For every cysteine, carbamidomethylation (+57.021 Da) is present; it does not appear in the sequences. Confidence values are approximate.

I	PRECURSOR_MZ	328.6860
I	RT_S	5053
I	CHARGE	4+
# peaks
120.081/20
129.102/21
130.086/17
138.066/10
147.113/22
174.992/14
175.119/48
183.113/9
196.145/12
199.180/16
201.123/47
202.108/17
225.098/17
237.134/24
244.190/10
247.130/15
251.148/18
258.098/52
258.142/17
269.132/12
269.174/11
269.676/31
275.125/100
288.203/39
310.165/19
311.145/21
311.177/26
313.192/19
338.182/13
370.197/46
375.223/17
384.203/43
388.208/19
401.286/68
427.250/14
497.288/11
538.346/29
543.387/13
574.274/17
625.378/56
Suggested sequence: HHLADLSHLIR
Confidence: near certain, 99%
Calculated monoisotopic mass: 1310.7208 Da | Precursor error: -4.5 ppm | Matched intensity: 60% | Protein match: Beta-citrylglutamate synthase B (RIMKLB, Q9ULI2) | Precursor neutral mass: 1310.715 Da | Order not shown by the fragments: none
Fragment ions: 138.066 -> b2²⁺, 175.119 -> y1, 183.113 -> internal LS-H2O, 201.123 -> internal LS, 225.098 -> internal SH, 247.130 -> a2, 251.148 -> internal HL, 269.676 -> y4²⁺, 275.125 -> b2, 288.203 -> y2, 313.192 -> y5²⁺, 338.182 -> internal LSH, 370.197 -> b3-H2O, 388.208 -> b3, 401.286 -> y3, 427.250 -> y7²⁺, 538.346 -> y4, 574.274 -> b5, 625.378 -> y5

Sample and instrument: The biological source of the sample is Homo sapiens. Sample conditions: run type: fraction series; strain: HEK293; material: cells; dose: 250 µg peptide; fraction: 06. Proteins were cut into peptides with trypsin. Ion dissociation was performed by HCD.